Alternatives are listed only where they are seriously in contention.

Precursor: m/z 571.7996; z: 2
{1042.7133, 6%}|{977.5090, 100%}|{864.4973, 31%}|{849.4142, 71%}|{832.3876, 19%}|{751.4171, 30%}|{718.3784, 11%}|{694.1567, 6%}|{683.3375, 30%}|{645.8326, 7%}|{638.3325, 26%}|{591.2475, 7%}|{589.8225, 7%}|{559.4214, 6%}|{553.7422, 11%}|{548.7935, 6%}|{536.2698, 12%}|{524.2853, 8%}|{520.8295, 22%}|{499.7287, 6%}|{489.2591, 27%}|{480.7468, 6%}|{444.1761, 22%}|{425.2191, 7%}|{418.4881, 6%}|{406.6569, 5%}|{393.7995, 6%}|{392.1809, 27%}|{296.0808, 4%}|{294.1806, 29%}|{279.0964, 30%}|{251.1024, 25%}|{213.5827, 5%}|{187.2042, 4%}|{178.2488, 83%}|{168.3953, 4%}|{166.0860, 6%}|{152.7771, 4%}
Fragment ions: 166.09 y(1) +F, 294.18 y(2) +K, 425.22 y(3) +M, 524.29 y(4) +V, 638.33 y(5) +N, 751.42 y(6) +L, 864.50 y(7) +I, 279.10 b(2) +DY, 392.18 b(3) +I, 718.38 b(6) +LNV, 849.41 b(7) +M, 977.51 b(8) +K, 489.26 b(8)(2+), 832.39 b(7)-NH3, 480.75 b(8)-NH3(2+), 251.10 a(2)
Top hit: DYILNVMKF
How sure: confident, 99%
Formula: C54H83N11O14S
Calculated mass: 1141.5842 Da
Precursor mass error: +0.4 ppm
Explained intensity: 63%
Bonds covered: 7 of 8
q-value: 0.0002
Protein match: E3 ubiquitin-protein ligase HUWE1 (HUWE1, Q7Z6Z7)
Organism: Homo sapiens
Stretches of unproven order: D1-Y2

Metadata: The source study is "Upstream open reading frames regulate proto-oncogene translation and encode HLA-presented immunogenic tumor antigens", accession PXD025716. Sample origin: Homo sapiens. Recorded for this sample: material: CD34-enriched hematopoietic progenitor cells from mobilized blood; clinical group: benign (no hematological malignancy); extract: HLA class I peptides (W6/32 immunoaffinity); method: nano-LC-MS/MS, Orbitrap Fusion Lumos, CID, positive. Which protease was used? None; the peptides were measured undigested. Peptides were fragmented with CID.